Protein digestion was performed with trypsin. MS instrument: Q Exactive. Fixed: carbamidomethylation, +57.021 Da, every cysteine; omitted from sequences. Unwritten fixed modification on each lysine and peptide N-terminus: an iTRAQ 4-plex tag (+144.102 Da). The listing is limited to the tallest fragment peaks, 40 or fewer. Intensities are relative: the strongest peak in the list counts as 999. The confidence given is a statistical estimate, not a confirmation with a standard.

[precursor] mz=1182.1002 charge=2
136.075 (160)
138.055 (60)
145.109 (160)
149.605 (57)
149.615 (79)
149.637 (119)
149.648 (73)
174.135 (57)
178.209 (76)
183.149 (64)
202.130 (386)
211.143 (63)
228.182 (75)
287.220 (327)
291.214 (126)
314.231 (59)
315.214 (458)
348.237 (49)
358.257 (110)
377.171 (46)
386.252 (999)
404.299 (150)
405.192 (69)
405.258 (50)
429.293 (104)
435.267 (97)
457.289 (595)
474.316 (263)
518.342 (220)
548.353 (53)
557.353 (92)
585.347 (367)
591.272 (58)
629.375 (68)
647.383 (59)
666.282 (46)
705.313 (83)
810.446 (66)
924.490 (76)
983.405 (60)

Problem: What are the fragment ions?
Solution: 404.30 [y2 +KI] | 518.34 [y3 +N] | 647.38 [y4 +E] | 810.45 [y5 +Y] | 924.49 [y6 +N] | 202.13 [b1 +G] | 315.21 [b2 +I] | 386.25 [b3 +A] | 457.29 [b4 +A] | 585.35 [b5 +Q] | 629.38 [y4-H2O] | 174.14 [a1] | 287.22 [a2] | 358.26 [a3] | 429.29 [a4] | 557.35 [a5] | 183.15 [int(PL-CO)] | 211.14 [int(PL)] | 136.08 [immonium Y] | 145.11 [tag ion]

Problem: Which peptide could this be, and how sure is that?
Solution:
1. GIAAQPLYTGYCNYENKI, probability 99%

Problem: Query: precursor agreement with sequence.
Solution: Against the calculated m/z of 1182.1008, the error is -0.5 ppm.

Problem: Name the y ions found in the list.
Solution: y2, y3, y4, y5 and y6.